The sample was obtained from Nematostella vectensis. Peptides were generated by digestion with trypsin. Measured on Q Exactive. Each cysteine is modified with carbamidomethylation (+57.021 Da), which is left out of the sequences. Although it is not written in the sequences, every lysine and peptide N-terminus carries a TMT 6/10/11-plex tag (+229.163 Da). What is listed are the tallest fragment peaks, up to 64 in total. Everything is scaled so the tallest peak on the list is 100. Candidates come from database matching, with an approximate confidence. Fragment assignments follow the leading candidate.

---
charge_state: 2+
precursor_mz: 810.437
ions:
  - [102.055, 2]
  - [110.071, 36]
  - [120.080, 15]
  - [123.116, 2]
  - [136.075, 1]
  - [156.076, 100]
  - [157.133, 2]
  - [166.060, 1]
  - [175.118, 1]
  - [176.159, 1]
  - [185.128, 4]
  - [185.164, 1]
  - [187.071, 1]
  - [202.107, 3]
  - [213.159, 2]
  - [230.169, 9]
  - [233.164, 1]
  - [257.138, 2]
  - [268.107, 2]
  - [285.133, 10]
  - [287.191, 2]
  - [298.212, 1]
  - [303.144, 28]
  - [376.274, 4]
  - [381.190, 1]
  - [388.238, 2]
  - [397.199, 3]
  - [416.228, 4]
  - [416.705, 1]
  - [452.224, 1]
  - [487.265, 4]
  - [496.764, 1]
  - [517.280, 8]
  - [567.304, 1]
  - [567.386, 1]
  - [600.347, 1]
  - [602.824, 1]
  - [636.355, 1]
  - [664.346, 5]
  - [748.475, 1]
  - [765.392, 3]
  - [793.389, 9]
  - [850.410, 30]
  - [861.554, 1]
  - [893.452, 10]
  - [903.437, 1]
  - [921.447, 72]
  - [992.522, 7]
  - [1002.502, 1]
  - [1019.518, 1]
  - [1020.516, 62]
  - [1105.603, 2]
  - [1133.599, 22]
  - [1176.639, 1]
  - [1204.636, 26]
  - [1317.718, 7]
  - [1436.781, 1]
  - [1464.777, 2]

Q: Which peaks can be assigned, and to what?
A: 156.076 is y1, 303.144 is y2, 416.228 is y3, 487.265 is y4, 600.347 is y5, 287.191 is b1, 388.238 is b2, 517.280 is b3, 664.346 is b4, 793.389 is b5, 850.410 is b6, 921.447 is b7, 1020.516 is b8, 1133.599 is b9, 1204.636 is b10, 1317.718 is b11, 1464.777 is b12, 285.133 is y2-H2O, 903.437 is b7-H2O, 1002.502 is b8-H2O, 636.355 is a4, 765.392 is a5, 893.452 is a7, 992.522 is a8, 1105.603 is a9, 1176.639 is a10, 157.133 is internal-IA-CO, 185.128 is internal-IA, 185.164 is internal-VI-CO, 187.071 is internal-EG, 213.159 is internal-VI, 298.212 is internal-IAL, 102.055 is imm. E, 110.071 is imm. H, 120.080 is imm. F, 230.169 is cleaved tag

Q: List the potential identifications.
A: GTEFEGAVIALFH
Confidence in the match: 99%

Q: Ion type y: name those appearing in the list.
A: y1, y2, y3, y4 and y5.

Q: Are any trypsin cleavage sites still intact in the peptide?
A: Missed cleavages: none.

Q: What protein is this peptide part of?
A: Translocon Sec61/SecY plug domain-containing protein (NEMVEDRAFT_v1g190623, A7SJW4), residues 206 to 218.